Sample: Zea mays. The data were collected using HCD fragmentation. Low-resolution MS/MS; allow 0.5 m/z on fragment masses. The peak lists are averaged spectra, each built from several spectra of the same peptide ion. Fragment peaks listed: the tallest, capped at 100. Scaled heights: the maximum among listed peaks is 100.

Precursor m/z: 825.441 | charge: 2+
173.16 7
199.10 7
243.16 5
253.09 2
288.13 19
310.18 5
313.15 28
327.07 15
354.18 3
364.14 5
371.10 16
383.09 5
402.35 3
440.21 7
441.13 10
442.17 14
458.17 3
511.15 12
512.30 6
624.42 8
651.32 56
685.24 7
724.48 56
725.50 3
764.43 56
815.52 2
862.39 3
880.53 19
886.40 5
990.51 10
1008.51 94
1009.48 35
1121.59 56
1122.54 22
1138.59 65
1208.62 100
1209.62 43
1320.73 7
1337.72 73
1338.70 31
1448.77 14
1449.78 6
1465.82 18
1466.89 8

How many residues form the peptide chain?
Number of residues: 14.

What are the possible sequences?
AIQESLEDISYLLR (confidence 99%)

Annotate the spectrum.
288.13: y2
313.15: b3
440.21: y7 2+
442.17: b4
511.15: b5-H2O
624.42: b6-H2O
651.32: y5
724.48: y12-H2O 2+
764.43: y6
862.39: y7-NH3
886.40: b8
990.51: y8-H2O
1008.51: y8
1009.48: y8 13C
1121.59: y9
1122.54: y9 13C
1208.62: y10
1209.62: y10 13C
1320.73: y11-NH3
1337.72: y11
1338.70: y11 13C
1448.77: y12-NH3
1449.78: y12-NH3 13C
1465.82: y12
1466.89: y12 13C

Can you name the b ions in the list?
b3, b4 and b8.

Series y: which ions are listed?
y2, y5, y6, y7, y8, y9, y10, y11 and y12.

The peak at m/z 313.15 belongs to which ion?
The peak at m/z 313.15 comes from b3, that is, the first 3 residues (AIQ), charge 1+.